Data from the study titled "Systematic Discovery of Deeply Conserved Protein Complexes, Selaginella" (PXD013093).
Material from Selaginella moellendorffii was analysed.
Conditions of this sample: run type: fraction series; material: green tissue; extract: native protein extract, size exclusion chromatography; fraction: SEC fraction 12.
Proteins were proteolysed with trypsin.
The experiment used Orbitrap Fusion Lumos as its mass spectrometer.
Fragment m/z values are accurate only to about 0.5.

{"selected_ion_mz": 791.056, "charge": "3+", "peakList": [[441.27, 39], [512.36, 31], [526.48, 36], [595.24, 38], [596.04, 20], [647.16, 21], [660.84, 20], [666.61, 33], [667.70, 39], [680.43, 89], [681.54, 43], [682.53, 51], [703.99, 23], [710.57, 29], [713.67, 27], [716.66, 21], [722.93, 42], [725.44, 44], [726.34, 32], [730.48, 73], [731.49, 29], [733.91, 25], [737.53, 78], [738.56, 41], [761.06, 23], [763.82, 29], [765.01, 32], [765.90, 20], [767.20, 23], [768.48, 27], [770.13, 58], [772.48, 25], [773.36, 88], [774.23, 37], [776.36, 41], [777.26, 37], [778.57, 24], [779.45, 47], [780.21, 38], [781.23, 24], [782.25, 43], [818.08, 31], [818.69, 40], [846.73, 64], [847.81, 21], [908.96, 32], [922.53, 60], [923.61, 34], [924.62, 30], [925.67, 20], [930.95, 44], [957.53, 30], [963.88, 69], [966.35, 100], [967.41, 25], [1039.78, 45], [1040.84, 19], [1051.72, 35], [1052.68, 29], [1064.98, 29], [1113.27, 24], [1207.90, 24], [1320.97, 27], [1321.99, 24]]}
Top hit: EDPALKPVLDEIEQGGPAAM[+15.9949]M[+15.9949]K, near certain, 99%
Explained intensity: 34% | Cleavages seen: 8 of 21
Marked peaks:
  966.35 b19++
  680.43 y6+
  737.53 y7+
  846.73 b16++
  922.53 y9+
  1039.78 b20++
  725.44 b13++
  930.95 b18++
  681.54 y6+ isotope
  738.56 y7+ isotope
  441.27 y3+
  526.48 b5+ or y10++
  512.36 y4+
  818.08 b15++
  1113.27 b21++
  716.66 b13-H2O++
  660.84 b12++